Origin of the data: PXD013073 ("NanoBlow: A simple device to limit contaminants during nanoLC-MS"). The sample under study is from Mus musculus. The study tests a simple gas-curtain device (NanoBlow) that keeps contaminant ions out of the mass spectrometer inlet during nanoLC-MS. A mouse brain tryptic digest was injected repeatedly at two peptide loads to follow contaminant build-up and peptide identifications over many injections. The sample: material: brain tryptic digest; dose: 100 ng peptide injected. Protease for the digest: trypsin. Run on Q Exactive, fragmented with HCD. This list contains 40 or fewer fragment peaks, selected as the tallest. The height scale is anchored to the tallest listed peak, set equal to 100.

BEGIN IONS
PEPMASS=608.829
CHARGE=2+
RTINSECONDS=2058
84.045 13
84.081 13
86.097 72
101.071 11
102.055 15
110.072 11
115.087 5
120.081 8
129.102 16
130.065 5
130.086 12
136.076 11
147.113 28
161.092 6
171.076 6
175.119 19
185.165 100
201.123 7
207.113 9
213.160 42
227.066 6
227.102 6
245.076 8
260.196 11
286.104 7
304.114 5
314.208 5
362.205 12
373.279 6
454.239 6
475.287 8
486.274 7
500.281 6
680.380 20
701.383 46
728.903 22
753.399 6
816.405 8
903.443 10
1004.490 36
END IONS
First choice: LVTSDPEINTK
Estimated confidence: 0.99
Close rivals: nothing close
Formula: C52H89N13O20 | Theoretical neutral mass: 1215.6347 Da | Explained intensity: 71% | Protein: Nuclear migration protein nudC (Nudc, O35685) | Measured neutral mass: 1215.643 Da
Peak identities: y1 147.113 | y3 362.205 | y4 475.287 | y6 701.383 | y7 816.405 | y8 903.443 | y9 1004.490 | b2 213.160 | b3 314.208 | y1-H2O 129.102 | y1-NH3 130.086 | a2 185.165 | internal-VT 201.123 | internal-PE 227.102 | internal-TSD-H2O 286.104 | internal-TSD 304.114 | Imm-E-H2O 84.045 | Imm-K-NH3 84.081 | Imm-L/I 86.097 | Imm-E 102.055